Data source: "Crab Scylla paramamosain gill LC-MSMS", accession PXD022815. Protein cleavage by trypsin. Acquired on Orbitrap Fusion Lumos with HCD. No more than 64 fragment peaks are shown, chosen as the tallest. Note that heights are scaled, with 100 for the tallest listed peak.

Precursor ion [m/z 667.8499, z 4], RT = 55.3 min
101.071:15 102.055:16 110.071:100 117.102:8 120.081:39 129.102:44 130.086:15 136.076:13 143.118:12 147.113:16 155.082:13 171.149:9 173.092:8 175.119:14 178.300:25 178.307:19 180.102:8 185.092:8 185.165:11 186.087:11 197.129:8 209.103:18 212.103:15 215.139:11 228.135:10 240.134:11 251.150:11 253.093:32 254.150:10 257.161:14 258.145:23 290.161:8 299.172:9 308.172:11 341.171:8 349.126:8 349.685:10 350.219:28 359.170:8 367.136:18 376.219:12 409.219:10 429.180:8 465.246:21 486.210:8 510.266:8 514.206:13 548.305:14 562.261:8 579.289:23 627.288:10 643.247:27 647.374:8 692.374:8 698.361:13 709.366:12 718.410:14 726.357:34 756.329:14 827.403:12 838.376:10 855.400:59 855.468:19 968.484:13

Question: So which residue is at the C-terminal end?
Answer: Lysine, i.e. K.

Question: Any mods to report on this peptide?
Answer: Yes, the peptide has oxidation on M13.

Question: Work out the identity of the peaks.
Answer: 147.11 = y1 | 376.22 = y3 | 548.31 = y5 | 647.37 = y6 | 718.41 = y7 | 855.47 = y8 | 350.22 = b3 | 465.25 = b4 | 579.29 = b5 | 726.36 = b6 | 855.40 = b7 | 968.48 = b8 | 129.10 = y1-H2O | 130.09 = y1-NH3 | 257.16 = y2-H2O | 258.15 = y2-NH3 | 180.10 = y3-NH3²⁺ | 562.26 = b5-NH3 | 838.38 = b7-NH3 | 185.17 = a2 | 698.36 = a6 | 827.40 = a7 | 155.08 = internal TA-H2O | 173.09 = internal TA | 186.09 = internal QG | 209.10 = internal HA | 228.14 = internal VQ | 251.15 = internal LH | 253.09 = internal HD | 299.17 = internal QGL | 308.17 = internal VHA | 367.14 = internal HDN | 409.22 = internal TVHA | 514.21 = internal HDNF | 101.07 = immonium Q | 102.06 = immonium E | 110.07 = immonium H | 120.08 = immonium F

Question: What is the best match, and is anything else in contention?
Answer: VLHDNFEIVQGLM[+15.9949]TTVHAVTATQK
Match confidence: firm
Other candidates: none in contention

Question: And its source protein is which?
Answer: Glyceraldehyde-3-phosphate dehydrogenase (O3P69_000981, A0AAW0USP9), residues 160 to 183; number of other genes with the same peptide: 1.